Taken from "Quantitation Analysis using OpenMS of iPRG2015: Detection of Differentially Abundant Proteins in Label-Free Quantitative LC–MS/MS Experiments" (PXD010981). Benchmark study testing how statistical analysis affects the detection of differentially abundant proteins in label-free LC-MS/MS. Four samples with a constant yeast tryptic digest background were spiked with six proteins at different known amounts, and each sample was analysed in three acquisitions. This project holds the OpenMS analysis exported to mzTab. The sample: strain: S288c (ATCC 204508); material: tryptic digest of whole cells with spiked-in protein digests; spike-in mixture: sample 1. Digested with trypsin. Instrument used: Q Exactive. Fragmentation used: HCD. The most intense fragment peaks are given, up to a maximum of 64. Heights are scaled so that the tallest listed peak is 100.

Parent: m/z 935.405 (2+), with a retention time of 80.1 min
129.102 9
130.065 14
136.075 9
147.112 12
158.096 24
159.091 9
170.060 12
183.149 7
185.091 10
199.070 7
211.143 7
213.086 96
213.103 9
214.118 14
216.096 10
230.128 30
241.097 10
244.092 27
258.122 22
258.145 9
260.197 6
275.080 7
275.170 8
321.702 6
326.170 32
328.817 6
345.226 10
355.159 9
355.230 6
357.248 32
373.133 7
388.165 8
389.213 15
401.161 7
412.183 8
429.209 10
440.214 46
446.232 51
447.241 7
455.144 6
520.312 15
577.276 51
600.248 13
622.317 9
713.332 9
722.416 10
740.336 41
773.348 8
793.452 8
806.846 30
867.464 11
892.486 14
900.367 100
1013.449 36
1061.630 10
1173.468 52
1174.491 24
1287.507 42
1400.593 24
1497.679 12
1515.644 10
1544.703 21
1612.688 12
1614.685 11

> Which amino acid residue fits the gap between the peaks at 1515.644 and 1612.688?
The difference is 97.044, which corresponds to proline (P), residue mass 97.053.

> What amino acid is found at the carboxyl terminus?
Lysine [K].

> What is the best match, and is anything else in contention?
1) WAPDLNC(cam)IC(cam)YMGNQK 0.99

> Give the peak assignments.
900.367 (y7) | 213.086 (internal-PD) | 1173.468 (y9) | 446.232 (y4) | 577.276 (y5) | 440.214 (internal-PDLN) | 740.336 (y6) | 1013.449 (y8) | 326.170 (internal-PDL) | 230.128 (a2) | 806.846 (y13²⁺) | 1400.593 (y11) | 258.122 (b2) | 389.213 (y3) | 1612.688 (y13) | 147.112 (y1) | 429.209 (y4-NH3) | 185.091 (internal-PD-CO) | 1515.644 (y12) | 129.102 (y1-H2O) | 258.145 (y2-NH3) | 136.075 (immonium Y) | 159.091 (immonium W) | 275.170 (y2) | 388.165 (internal-LNC(cam)) | 275.080 (internal-NC(cam))

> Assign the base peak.
That peak, m/z 900.367, is y7: the last 7 residues (CYMGNQK), charge 1+.

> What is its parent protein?
Chromo domain-containing protein 1 (CHD1, P32657), residues 447 to 461.